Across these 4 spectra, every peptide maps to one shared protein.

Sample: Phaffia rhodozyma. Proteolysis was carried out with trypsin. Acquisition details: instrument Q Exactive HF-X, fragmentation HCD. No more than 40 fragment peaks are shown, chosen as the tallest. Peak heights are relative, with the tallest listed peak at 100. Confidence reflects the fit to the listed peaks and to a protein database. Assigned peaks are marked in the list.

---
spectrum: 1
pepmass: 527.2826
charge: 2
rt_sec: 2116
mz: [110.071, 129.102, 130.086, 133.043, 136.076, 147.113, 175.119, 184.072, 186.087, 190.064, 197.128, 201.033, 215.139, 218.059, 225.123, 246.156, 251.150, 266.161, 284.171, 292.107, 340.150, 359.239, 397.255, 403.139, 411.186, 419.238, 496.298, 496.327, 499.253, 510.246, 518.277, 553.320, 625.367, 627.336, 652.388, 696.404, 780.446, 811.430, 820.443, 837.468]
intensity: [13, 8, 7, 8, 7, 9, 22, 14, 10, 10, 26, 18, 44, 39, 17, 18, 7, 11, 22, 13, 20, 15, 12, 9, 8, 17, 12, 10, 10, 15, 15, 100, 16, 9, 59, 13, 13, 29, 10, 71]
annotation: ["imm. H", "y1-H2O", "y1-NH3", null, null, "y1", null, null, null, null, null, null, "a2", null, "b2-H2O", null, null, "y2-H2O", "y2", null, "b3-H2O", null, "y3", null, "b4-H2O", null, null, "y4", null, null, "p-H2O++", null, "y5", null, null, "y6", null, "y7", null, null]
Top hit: ELDAEVLHK 99%

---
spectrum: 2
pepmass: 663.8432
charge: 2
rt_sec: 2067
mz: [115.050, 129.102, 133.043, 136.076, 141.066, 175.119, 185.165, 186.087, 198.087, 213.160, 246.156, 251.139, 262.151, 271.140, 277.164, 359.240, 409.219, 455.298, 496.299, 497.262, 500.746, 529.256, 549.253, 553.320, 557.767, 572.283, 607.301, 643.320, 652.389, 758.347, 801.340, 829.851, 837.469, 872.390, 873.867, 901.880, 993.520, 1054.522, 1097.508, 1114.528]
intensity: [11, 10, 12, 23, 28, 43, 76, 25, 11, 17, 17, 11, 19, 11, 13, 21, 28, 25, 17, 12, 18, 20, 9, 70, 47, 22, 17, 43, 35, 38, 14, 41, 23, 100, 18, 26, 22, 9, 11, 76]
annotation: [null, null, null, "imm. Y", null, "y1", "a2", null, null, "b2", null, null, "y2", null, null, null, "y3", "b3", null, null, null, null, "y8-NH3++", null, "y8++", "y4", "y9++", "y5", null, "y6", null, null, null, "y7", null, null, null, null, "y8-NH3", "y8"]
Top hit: LVK(+114.04)NDAYFSR 99%

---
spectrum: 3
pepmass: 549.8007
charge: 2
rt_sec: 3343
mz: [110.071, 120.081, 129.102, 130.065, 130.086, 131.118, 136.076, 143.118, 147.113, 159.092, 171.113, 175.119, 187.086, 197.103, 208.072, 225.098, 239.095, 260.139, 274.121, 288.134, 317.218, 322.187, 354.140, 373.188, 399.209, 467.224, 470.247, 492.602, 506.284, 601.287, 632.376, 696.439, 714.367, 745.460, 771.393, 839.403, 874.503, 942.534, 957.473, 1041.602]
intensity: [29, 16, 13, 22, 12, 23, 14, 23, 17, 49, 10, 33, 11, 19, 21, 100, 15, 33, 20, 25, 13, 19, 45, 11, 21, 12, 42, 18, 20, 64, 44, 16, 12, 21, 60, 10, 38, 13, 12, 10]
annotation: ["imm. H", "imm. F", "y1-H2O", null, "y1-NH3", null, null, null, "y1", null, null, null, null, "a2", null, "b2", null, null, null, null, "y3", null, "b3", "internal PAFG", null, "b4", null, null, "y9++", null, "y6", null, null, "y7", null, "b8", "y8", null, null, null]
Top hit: SHELPAFGIK 99%

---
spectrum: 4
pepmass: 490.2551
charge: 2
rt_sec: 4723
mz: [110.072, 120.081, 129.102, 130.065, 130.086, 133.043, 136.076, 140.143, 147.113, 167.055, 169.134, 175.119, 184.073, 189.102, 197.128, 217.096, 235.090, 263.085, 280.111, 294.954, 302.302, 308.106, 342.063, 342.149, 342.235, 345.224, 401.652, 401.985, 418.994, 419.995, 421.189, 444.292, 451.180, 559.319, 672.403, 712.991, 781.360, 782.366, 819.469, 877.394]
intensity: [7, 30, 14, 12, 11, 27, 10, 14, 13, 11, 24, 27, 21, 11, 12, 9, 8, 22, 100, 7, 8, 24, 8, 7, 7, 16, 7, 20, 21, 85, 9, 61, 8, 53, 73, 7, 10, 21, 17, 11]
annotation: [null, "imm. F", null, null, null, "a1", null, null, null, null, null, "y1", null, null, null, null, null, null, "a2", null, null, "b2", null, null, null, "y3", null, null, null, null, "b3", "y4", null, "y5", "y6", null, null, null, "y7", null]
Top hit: C(+57.02)FLDVGLR 99%

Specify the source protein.
60s ribosomal protein l5 (A0A0F7SHW7).

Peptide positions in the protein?
LVKNDAYFSR (6-15), SHELPAFGIK (80-89), CFLDVGLR (146-153), ELDAEVLHK (191-199).

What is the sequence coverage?
Coverage = 37/312 residues = 12%.